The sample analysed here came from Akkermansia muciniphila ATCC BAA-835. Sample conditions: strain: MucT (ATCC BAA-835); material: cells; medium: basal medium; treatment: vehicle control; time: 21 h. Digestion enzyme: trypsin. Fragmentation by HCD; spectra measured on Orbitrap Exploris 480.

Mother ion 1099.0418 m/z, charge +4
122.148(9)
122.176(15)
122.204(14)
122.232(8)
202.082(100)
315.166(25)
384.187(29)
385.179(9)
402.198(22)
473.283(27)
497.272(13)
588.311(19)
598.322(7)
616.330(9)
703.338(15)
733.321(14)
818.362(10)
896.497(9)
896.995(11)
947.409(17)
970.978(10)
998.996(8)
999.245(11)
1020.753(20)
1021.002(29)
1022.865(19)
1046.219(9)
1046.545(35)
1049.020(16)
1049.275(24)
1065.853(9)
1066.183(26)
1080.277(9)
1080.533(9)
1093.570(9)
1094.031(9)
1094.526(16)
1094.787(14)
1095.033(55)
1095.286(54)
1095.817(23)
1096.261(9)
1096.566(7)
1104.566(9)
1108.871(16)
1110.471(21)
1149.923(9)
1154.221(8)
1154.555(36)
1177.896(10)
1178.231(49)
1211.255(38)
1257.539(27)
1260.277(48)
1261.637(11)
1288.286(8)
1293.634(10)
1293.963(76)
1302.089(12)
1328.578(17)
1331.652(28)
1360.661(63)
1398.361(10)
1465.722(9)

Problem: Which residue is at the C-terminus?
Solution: Arginine, R.

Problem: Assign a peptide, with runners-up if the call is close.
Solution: SNISLTFVAHQPNRLIHYDFFKIGEHAFYEDDDLNAR [0.99]

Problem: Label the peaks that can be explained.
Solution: b2 202.082 | b3 315.166 | b4-H2O 384.187 | b4 402.198 | y4 473.283 | b5-H2O 497.272 | y5 588.311 | b6-H2O 598.322 | b6 616.330 | y6 703.338 | y12²⁺ 733.321 | y7 818.362 | b16²⁺ 896.497 | b16²⁺ iso1 896.995 | y8 947.409 | b27³⁺ 1046.219 | y26³⁺ 1065.853 | y26³⁺ iso1 1066.183 | precursor-NH3⁴⁺ 1094.787 | precursor-NH3⁴⁺ iso1 1095.033 | precursor-NH3⁴⁺ iso2 1095.286 | y9 1110.471 | y28³⁺ 1154.221 | y29³⁺ 1177.896 | y10 1257.539 | y32³⁺ 1293.634 | y11 1328.578

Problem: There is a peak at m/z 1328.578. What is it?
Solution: At m/z 1328.578: y11, corresponding to the last 11 residues (AFYEDDDLNAR), charge 1+.

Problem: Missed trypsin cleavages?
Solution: The sequence shows 2: after R14 and K22.

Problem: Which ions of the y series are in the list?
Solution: y4, y5, y6, y7, y8, y9, y10, y11, y12, y26, y28, y29 and y32.